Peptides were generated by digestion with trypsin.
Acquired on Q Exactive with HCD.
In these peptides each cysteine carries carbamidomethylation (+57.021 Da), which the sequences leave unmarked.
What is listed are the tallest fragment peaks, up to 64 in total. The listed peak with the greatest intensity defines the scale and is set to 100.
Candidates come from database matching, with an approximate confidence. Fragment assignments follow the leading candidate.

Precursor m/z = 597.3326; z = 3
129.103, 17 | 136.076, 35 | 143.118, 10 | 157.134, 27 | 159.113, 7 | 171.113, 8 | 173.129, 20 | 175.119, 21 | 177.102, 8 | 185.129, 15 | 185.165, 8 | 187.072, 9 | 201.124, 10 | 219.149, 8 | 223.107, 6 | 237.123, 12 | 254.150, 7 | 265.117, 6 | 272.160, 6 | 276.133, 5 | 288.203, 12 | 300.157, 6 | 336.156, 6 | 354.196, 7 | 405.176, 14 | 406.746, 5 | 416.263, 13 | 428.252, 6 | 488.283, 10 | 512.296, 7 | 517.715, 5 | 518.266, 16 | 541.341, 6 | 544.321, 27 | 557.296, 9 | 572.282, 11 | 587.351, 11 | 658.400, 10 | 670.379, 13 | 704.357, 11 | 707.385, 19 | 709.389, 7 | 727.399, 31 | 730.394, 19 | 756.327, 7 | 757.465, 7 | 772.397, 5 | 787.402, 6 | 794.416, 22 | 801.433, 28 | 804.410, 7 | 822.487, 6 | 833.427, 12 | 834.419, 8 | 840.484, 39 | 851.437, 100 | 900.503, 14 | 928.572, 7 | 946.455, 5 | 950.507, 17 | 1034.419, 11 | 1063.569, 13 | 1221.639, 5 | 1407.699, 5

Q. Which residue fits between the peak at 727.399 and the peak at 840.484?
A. They sit 113.085 apart, and that matches leucine or isoleucine (L/I) (residue mass 113.084).

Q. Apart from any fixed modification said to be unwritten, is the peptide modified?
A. No reportable modification.

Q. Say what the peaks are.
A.
y1	175.119
y2	288.203
y3	416.263
y4	544.321
y5	707.385
y5²⁺	354.196
y6	794.416
y7	851.437
y8	950.507
b2	171.113
b4	428.252
b7	727.399
b8	840.484
y7-H2O	833.427
y7-NH3	834.419
y14-H2O²⁺	801.433
b7-H2O	709.389
a2	143.118
internal GE	187.072
internal ELG	300.157
immonium Y	136.076

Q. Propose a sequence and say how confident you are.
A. GLKELGELVGSYQQLR, probability 0.99

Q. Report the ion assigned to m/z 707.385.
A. m/z 707.385 is y5: the last 5 residues (YQQLR), charge 1+.

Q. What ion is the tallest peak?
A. That's y7 at m/z 851.437, in other words the last 7 residues (GSYQQLR), charge 1+.